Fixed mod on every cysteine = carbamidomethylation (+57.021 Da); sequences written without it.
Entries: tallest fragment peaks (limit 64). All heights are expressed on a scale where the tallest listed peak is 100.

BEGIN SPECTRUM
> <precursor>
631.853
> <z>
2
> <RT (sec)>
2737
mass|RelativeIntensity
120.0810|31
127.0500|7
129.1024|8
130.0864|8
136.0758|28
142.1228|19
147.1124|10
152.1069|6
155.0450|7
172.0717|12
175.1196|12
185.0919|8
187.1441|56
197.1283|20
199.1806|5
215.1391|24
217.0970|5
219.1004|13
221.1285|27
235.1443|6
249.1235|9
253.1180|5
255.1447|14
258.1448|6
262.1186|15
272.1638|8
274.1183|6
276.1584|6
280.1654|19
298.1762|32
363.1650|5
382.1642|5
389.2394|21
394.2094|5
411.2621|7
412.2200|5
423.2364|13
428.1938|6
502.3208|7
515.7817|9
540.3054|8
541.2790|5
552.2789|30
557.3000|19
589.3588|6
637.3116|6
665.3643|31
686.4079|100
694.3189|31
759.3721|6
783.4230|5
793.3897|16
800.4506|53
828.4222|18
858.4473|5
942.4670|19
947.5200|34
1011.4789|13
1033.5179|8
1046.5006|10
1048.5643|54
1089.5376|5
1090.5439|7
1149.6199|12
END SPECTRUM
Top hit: LTTFNPSILEK
Match confidence: 0.99
Next best: none in contention
PTMs: none | Formula: C58H95N13O18 | Monoisotopic mass: 1261.6918 Da | Share of listed intensity explained: 58% | Backbone bonds with an ion: 10 of 10 | Source protein: Alpha-N-acetylneuraminate alpha-2,8-sialyltransferase ST8SIA3 (ST8SIA3, O43173) | Residues: 207-217 | Species: Homo sapiens | Precursor neutral mass: 1261.691 Da | Order not fixed by the main ion series: none
Ion assignments: 147.1124 y1; 276.1584 y2; 389.2394 y3; 502.3208 y4; 589.3588 y5; 686.4079 y6; 800.4506 y7; 947.5200 y8; 1048.5643 y9; 1149.6199 y10; 215.1391 b2; 129.1024 y1-H2O; 130.0864 y1-NH3; 258.1448 y2-H2O; 783.4230 y7-NH3; 515.7817 y9-H2O++; 197.1283 b2-H2O; 298.1762 b3-H2O; 187.1441 a2; 185.0919 int(PS); 221.1285 int(TF-CO); 249.1235 int(TF); 262.1186 int(FN); 363.1650 int(TFN); 411.2621 int(PSIL); 412.2200 int(NPSI); 540.3054 int(PSILE); 120.0810 imm F

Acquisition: The sample material stems from Homo sapiens. Frag. method: HCD.